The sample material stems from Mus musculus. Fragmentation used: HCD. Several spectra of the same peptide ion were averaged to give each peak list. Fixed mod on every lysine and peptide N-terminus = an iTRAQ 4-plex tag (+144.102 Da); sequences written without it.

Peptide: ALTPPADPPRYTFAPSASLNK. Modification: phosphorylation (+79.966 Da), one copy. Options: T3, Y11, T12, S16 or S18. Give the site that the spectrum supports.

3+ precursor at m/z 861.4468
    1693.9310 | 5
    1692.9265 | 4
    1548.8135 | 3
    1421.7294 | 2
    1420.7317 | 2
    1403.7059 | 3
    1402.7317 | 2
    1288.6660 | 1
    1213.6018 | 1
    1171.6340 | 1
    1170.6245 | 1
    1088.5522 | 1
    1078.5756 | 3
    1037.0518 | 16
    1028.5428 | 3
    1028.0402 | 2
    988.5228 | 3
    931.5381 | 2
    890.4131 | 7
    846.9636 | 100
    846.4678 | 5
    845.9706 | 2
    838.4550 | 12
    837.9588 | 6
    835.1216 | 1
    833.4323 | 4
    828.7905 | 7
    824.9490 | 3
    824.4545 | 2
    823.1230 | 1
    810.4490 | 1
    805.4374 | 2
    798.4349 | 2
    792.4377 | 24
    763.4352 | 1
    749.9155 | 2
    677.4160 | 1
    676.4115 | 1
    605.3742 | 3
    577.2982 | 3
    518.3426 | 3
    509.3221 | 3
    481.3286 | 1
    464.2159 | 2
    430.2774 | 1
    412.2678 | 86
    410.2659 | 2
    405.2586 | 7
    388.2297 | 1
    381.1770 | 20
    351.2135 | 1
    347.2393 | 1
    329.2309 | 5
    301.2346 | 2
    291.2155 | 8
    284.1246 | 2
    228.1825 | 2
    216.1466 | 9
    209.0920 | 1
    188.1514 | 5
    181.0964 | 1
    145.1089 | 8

Checked against y14 2+ at 846.9636, b7 at 890.4131 and y18 2+ at 1037.0518: T3 fits, no fit for Y11. Agreement with y14 2+ at 846.9636, b7 at 890.4131 and y18 2+ at 1037.0518 is found for T3 but not for T12. The fragment evidence, y14 2+ at 846.9636, b7 at 890.4131 and y18 2+ at 1037.0518, agrees with T3 but not with S16. It sits on T3: ALT[+79.9663]PPADPPRYTFAPSASLNK.

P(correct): 0.99
Peak annotations:
291.2155 → y1
405.2586 → y2
518.3426 → y3
605.3742 → y4
676.4115 → y5
763.4352 → y6
931.5381 → y8
749.9155 → y12 2+
798.4349 → y13 2+
1692.9265 → y14
846.9636 → y14 2+
988.5228 → y17 2+
1037.0518 → y18 2+
216.1466 → b1
329.2309 → b2
890.4131 → b7
388.2297 → y2-NH3
837.9588 → y14-H2O 2+
838.4550 → y14-NH3 2+
1028.0402 → y18-H2O 2+
1028.5428 → y18-NH3 2+
412.2678 → b3-H3PO4
509.3221 → b4-H3PO4
677.4160 → b6-H3PO4
792.4377 → b7-H3PO4
188.1514 → a1
301.2346 → a2
828.7905 → precursor-H3PO4 3+
284.1246 → int PAD
351.2135 → int PPR
381.1770 → int PPAD
145.1089 → whole tag
1693.9310 → y14 isotope